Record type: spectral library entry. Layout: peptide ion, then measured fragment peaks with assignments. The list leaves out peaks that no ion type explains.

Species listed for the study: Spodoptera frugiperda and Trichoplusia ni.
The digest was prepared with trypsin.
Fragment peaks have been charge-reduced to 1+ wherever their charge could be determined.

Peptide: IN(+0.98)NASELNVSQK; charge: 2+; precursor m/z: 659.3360
{129.102, 91%}(y1-H2O) {130.086, 49%}(y1-NH3) {147.113, 100%}(y1)
{201.123, 49%}(a2) {229.118, 71%}(b2) {258.145, 37%}(y2-NH3)
{343.161, 38%}(b3) {362.203, 89%}(y3) {461.274, 24%}(y4)
{575.316, 41%}(y5) {688.400, 45%}(y6) {817.444, 30%}(y7)
{904.473, 73%}(y8) {1317.668, 23%}(parent)
Reliability: high

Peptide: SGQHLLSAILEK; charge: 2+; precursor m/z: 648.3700
{110.071, 100%}(H immonium) {129.102, 88%}(y1-H2O) {130.086, 47%}(y1-NH3)
{147.113, 80%}(y1) {245.128, 12%}(a3) {251.150, 14%}(int(HL))
{258.144, 30%}(y2-H2O) {276.154, 20%}(y2) {382.183, 17%}(a4)
{389.240, 16%}(y3) {410.178, 18%}(b4) {445.252, 12%}(b9-H2O^2+)
{495.267, 16%}(a5) {523.262, 24%}(b5) {636.346, 13%}(b6)
{773.477, 16%}(y7) {776.404, 20%}(b8-H2O) {794.414, 22%}(b8)
{886.559, 12%}(y8) {907.499, 20%}(b9) {1023.618, 14%}(y9)
Reliability: high

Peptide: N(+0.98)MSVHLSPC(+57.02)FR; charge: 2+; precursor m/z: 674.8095
{110.072, 70%}(H immonium) {120.081, 28%}(F immonium) {175.119, 29%}(y1)
{201.124, 10%}(int(LS)) {219.080, 17%}(a2) {223.155, 15%}(int(HL-CO))
{237.136, 9%}(int(VH)) {247.075, 22%}(b2) {251.150, 23%}(int(HL))
{316.096, 36%}(b3-H2O) {324.167, 8%}(int(SVH)) {334.107, 18%}(b3)
{542.239, 8%}(a5) {562.243, 9%}(y4-NH3) {570.232, 15%}(b5)
{579.269, 32%}(y4) {779.386, 80%}(y6) {916.445, 100%}(y7)
{1015.516, 9%}(y8) {1102.551, 10%}(y9)
Reliability: high